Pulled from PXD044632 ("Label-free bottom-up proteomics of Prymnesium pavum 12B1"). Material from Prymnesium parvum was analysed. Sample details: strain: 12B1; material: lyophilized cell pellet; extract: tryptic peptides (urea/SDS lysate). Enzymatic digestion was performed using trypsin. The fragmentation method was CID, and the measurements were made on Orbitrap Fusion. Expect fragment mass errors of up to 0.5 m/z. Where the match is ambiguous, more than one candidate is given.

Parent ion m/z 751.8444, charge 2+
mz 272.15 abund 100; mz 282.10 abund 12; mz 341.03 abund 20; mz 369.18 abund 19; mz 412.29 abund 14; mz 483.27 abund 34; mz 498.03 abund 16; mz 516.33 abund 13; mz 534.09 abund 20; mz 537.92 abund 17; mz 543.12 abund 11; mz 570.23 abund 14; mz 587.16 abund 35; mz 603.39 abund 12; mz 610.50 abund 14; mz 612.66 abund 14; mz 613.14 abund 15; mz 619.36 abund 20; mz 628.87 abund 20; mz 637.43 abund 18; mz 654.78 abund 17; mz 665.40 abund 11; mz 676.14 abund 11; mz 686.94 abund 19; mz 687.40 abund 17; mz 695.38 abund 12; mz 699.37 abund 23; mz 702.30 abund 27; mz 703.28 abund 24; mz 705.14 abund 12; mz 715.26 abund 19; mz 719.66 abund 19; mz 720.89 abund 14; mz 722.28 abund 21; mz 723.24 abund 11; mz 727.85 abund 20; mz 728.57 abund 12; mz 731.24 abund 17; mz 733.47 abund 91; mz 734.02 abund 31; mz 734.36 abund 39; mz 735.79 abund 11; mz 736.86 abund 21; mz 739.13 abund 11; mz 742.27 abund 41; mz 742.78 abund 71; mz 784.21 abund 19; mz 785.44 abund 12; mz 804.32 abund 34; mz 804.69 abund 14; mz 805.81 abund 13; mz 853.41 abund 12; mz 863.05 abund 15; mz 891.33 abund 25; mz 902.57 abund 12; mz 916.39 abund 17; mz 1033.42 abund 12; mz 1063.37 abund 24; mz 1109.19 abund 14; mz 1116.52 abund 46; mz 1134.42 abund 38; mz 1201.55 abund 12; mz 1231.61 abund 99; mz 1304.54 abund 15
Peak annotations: 272.15 y2, 516.33 y4, 587.16 y5, 804.32 y7, 891.33 y8, 1063.37 y10, 1134.42 y11, 1304.54 y13, 702.30 y14 2+, 369.18 b4, 699.37 b8, 916.39 b10, 1116.52 b12, 1231.61 b13, 570.23 y5-NH3, 412.29 a5, 742.78 parent-H2O 2+
Best hit: VVGIADGSGC(+57.02)AEDPR - 99%
Mods: carbamidomethylation on C10
Monoisotopic mass: 1501.6831 Da
Precursor error: -5.9 ppm
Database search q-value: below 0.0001
Protein: Glutamate/phenylalanine/leucine/valine/L-tryptophan dehydrogenase C-terminal domain-containing protein (AB1Y20_015066, A0AB34JZN8)
Order not fixed by the main ion series: G3-I4, D6-G7, G9-C10, P14-R15